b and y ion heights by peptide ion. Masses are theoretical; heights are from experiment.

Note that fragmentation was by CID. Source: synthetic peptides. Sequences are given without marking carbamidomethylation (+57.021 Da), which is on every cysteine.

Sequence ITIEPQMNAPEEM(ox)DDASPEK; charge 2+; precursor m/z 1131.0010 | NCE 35
373.208 4 y3
457.266 2 b4
460.240 3 y4
531.277 3 y5
554.318 1 b5
646.304 2 y6
682.377 2 b6
761.331 2 y7
790.316 1 y14++
813.417 2 b7
854.345 1 y15++
902.872 100 y16++
908.367 3 y8
927.460 4 b8
967.393 11 y17++
998.498 13 b9
1023.935 5 y18++
1037.409 3 y9
1074.459 1 y19++
1095.550 1 b10
1166.452 1 y10
1224.593 1 b11
1263.505 50 y11
1334.542 17 y12
1353.635 2 b12
1448.585 12 y13
1500.671 1 b13
1579.625 7 y14
1615.698 1 b14
1707.684 1 y15
1730.725 1 b15
1801.762 2 b16
1804.736 14 y16
1888.794 4 b17
1933.779 1 y17

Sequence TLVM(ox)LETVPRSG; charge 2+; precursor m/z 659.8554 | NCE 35
215.139 2 b2
314.207 2 b3
319.172 2 y3
373.196 1 y7++
416.225 100 y4
461.243 3 b4
503.255 2 y9++
515.294 12 y5
552.790 18 y10++
574.327 6 b5
578.823 6 b10++
609.332 1 y11++
616.341 16 y6
622.339 3 b11++
703.370 8 b6
745.384 16 y7
804.417 7 b7
858.468 12 y8
903.486 32 b8
1000.538 1 b9
1005.503 10 y9
1104.572 4 y10
1156.639 1 b10
1217.656 1 y11

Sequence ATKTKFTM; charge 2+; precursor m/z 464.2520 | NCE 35
150.058 14 y1
173.092 15 b2
251.106 24 y2
263.638 1 y4++
301.187 9 b3
314.162 1 y5++
339.203 2 b6++
378.210 100 y6++
389.727 24 b7++
402.235 12 b4
428.733 55 y7++
526.269 14 y4
530.330 13 b5
627.317 89 y5
677.398 19 b6
755.412 52 y6
778.446 22 b7
856.460 2 y7

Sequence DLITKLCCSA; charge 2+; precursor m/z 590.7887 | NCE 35
177.087 2 y2
229.118 24 b2
286.176 1 b5++
337.118 16 y3
342.202 20 b3
420.191 1 y7++
443.250 17 b4
476.733 39 y8++
497.148 21 y4
502.749 2 b8++
533.275 2 y9++
546.265 23 b9++
571.345 10 b5
610.232 17 y5
684.429 18 b6
738.327 26 y6
839.375 100 y7
844.460 27 b7
952.459 32 y8
1004.490 13 b8
1065.543 1 y9
1091.522 1 b9

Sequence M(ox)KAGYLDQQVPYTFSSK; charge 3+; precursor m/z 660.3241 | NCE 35
234.145 1 y2
234.626 1 y4++
276.138 5 b2
284.133 1 b5++
285.150 1 y5++
321.177 2 y3
347.175 1 b3
366.682 1 y6++
398.189 2 b7++
404.196 2 b4
415.208 35 y7++
462.218 7 b8++
464.742 7 y8++
468.245 4 y4
526.247 16 b9++
528.772 4 y9++
567.260 25 b5
569.293 5 y5
575.782 89 b10++
592.801 5 y10++
624.308 6 b11++
650.314 5 y11++
680.344 5 b6
705.840 2 b12++
706.856 2 y12++
732.356 3 y6
788.388 2 y13++
795.371 5 b7
816.899 1 y14++
829.409 100 y7
852.417 3 y15++
873.414 3 b15++
916.930 3 b16++
923.429 3 b8
928.477 14 y8
1051.488 3 b9
1056.536 3 y9
1150.556 9 b10